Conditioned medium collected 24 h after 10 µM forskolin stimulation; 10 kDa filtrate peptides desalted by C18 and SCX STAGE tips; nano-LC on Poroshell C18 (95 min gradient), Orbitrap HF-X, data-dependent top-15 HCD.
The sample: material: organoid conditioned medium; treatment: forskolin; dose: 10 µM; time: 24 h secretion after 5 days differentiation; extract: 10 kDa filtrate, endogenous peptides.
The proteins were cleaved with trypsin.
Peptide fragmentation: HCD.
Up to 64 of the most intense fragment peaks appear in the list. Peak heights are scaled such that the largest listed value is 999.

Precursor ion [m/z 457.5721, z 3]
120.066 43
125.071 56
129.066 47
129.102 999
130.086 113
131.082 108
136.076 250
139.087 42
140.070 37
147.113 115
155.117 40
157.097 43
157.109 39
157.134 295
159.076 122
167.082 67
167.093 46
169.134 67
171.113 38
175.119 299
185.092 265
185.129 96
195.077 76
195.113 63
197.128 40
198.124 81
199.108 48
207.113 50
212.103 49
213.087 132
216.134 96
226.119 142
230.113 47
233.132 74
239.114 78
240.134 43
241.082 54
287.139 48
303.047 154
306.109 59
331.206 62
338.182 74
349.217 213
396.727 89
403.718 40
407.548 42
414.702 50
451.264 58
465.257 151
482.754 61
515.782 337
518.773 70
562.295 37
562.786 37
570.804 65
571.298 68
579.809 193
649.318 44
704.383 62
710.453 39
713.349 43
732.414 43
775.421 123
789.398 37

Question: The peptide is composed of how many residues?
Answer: 11 residues in total.

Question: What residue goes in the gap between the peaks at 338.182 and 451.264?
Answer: A difference of 113.082 is observed; it matches leucine or isoleucine (L/I), residue mass 113.084.

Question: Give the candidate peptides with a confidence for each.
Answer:
#1 DPQTHANRIYR: confident

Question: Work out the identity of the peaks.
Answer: 175.119: y1+; 338.182: y2+; 451.264: y3+; 396.727: y6++; 465.257: y7++; 515.782: y8++; 579.809: y9++; 213.087: b2+; 157.109: y1-H2O+; 704.383: y5-NH3+; 775.421: y6-NH3+; 570.804: y9-H2O++; 571.298: y9-NH3++; 195.077: b2-H2O+; 185.092: a2+; 136.076: imm(Y)